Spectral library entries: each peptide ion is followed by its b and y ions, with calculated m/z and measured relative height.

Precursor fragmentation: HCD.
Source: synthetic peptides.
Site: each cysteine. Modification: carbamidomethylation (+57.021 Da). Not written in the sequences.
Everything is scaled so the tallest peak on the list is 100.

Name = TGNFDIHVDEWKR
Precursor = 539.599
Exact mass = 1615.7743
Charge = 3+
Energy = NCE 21
[159.076,26] [b2+]
[175.119,3] [y1+]
[245.150,1] [y3++]
[273.119,12] [b3+]
[416.719,3] [y6++]
[420.188,4] [b4+]
[485.249,8] [y7++]
[535.215,10] [b5+]
[541.791,38] [y8++]
[599.304,28] [y9++]
[618.336,2] [y4+]
[672.838,65] [y10++]
[721.839,6] [b12++]
[729.860,100] [y11++]
[733.363,5] [y5+]
[758.371,57] [y12++]
[832.431,4] [y6+]

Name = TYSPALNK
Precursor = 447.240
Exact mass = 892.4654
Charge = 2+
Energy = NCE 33
[147.113,15] [y1+]
[261.156,55] [y2+]
[265.118,46] [b2+]
[271.668,25] [y5++]
[315.184,2] [y6++]
[352.150,8] [b3+]
[374.240,31] [y3+]
[445.277,22] [y4+]
[542.330,69] [y5+]
[629.362,100] [y6+]
[792.425,8] [y7+]

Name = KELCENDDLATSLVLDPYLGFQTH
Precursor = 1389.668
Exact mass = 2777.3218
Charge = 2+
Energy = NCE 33
[156.077,100] [y1+]
[257.124,71] [y2+]
[258.145,4] [b2+]
[371.229,13] [b3+]
[385.183,21] [y3+]
[531.260,7] [b4+]
[532.251,20] [y4+]
[589.273,65] [y5+]
[660.302,8] [b5+]
[702.357,32] [y6+]
[774.345,6] [b6+]
[865.420,6] [y7+]
[889.372,12] [b7+]
[962.473,69] [y8+]
[1004.399,17] [b8+]
[1077.500,7] [y9+]
[1117.483,7] [b9+]
[1188.520,5] [b10+]
[1190.584,4] [y10+]
[1376.600,2] [b12+]

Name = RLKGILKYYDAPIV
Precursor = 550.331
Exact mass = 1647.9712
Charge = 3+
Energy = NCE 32
[118.086,19] [y1+]
[231.170,2] [y2+]
[270.192,2] [b2+]
[284.700,1] [b5++]
[328.223,6] [y3+]
[398.287,3] [b3+]
[405.290,1] [b7++]
[486.821,4] [b8++]
[568.353,10] [b9++]
[625.866,9] [b10++]
[661.385,100] [b11++]
[681.477,6] [b6+]
[709.911,10] [b12++]
[766.453,11] [b13++]
[809.572,3] [b7+]
[972.635,2] [b8+]
[1135.699,1] [b9+]
[1250.726,1] [b10+]
[1321.763,1] [b11+]

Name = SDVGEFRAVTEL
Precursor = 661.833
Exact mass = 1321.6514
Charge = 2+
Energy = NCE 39
[132.102,42] [y1+]
[203.066,75] [b2+]
[261.145,5] [y2+]
[302.135,10] [b3+]
[359.156,6] [b4+]
[362.192,7] [y3+]
[396.188,1] [b7++]
[431.706,1] [b8++]
[488.199,5] [b5+]
[618.317,1] [y11++]
[635.267,1] [b6+]
[688.399,13] [y6+]
[791.368,22] [b7+]
[835.467,56] [y7+]
[862.405,27] [b8+]
[961.474,20] [b9+]
[964.510,16] [y8+]
[1021.531,100] [y9+]
[1062.521,8] [b10+]
[1120.600,18] [y10+]
[1191.564,8] [b11+]
[1235.627,2] [y11+]